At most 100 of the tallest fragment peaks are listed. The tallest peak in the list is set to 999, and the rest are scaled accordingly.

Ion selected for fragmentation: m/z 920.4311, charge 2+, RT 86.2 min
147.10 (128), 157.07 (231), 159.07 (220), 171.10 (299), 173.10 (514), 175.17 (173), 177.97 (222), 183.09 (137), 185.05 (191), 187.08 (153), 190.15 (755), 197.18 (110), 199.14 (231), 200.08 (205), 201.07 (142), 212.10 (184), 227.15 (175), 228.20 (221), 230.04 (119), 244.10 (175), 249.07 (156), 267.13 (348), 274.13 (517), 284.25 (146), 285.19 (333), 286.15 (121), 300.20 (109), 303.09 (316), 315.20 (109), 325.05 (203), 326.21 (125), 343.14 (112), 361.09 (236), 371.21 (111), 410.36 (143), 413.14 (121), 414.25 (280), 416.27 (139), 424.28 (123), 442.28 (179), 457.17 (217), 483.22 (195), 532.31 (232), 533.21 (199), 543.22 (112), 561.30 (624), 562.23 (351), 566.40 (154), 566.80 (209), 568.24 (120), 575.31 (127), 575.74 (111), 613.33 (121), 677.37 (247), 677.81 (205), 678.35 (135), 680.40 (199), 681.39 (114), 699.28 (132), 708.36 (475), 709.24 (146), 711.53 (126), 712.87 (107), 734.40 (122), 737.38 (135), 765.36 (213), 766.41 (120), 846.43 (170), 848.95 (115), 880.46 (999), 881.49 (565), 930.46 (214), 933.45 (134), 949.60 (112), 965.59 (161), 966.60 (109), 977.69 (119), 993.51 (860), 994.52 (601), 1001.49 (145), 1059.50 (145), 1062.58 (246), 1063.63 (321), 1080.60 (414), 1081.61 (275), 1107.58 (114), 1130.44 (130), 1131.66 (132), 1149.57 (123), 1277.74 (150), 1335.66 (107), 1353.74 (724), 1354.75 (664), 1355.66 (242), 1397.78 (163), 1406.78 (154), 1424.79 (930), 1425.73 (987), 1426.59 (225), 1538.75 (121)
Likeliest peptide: FFEHFGDLSSADAILGN
Reliability: 0.99
PTMs: none
Molecular formula: C84H118N20O27
Precursor mass error: +0.1 ppm
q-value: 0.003
Specificity: one end was not made by the enzyme
Residues the ladder does not order: F1-E3, S10-D12, G16-N17
Ions assigned: 173.10 is y2-NH3; 190.15 is y2; 267.13 is a2; 285.19 is y3-H2O; 303.09 is y3; 416.27 is y4; 424.28 is b3; 543.22 is b4-H2O; 561.30 is b4; 680.40 is a5; 708.36 is b5; 709.24 is b5 M+1; 737.38 is a6; 765.36 is b6; 766.41 is b6 M+1; 880.46 is b7; 881.49 is b7 M+1; 993.51 is b8; 994.52 is b8 M+1; 1062.58 is b9-H2O; 1080.60 is b9; 1081.61 is b9 M+1; 1149.57 is b10-H2O; 1335.66 is b12-H2O; 1353.74 is b12; 1354.75 is b12 M+1; 1424.79 is b13; 1425.73 is b13 M+1

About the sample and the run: Proteins were digested with trypsin. Fragmentation was carried out by HCD. MS2 resolution: low (0.5 m/z tolerance).